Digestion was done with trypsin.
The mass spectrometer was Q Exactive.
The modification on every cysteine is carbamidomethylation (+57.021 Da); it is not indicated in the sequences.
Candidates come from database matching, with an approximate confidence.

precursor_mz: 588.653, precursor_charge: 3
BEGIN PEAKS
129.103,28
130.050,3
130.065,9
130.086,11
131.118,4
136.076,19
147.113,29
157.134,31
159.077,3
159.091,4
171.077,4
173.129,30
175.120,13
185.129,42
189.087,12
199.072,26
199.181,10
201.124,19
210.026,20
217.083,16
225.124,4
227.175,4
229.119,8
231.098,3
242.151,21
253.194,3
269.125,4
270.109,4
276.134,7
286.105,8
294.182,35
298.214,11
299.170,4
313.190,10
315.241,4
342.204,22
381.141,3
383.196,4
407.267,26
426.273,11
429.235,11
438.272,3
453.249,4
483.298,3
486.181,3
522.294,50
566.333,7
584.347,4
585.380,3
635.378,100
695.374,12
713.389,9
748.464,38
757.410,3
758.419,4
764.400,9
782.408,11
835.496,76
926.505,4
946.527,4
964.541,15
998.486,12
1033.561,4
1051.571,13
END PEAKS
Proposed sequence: IALQGTESESIIDLFK (99%)
Modifications: none; Formula: C79H130N18O27; Calculated mass: 1762.9353 Da; Bond coverage: 14 of 15; Measured neutral mass: 1762.937 Da; Residues the ladder does not order: I1-A2
Peak assignments: y1-H2O = 129.103, y1-NH3 = 130.086, y1 = 147.113, a2 = 157.134, internal GT = 159.077, internal SI-CO = 173.129, b2 = 185.129, internal ES-CO = 189.087, internal ES-H2O = 199.072, internal II-CO = 199.181, internal SI = 201.124, internal ES = 217.083, internal II = 227.175, internal ID = 229.119, internal TE = 231.098, internal LQ = 242.151, y2 = 294.182, b3 = 298.214, internal LQG = 299.170, internal ALQ = 313.190, internal IID = 342.204, y3 = 407.267, b4 = 426.273, internal SIID = 429.235, b5 = 483.298, y4 = 522.294, b6-H2O = 566.333, b6 = 584.347, y5 = 635.378, b7-H2O = 695.374, b7 = 713.389, y6 = 748.464, b8-H2O = 782.408, y7 = 835.496, y8-H2O = 946.527, y8 = 964.541, b10-H2O = 998.486, y9-H2O = 1033.561, y9 = 1051.571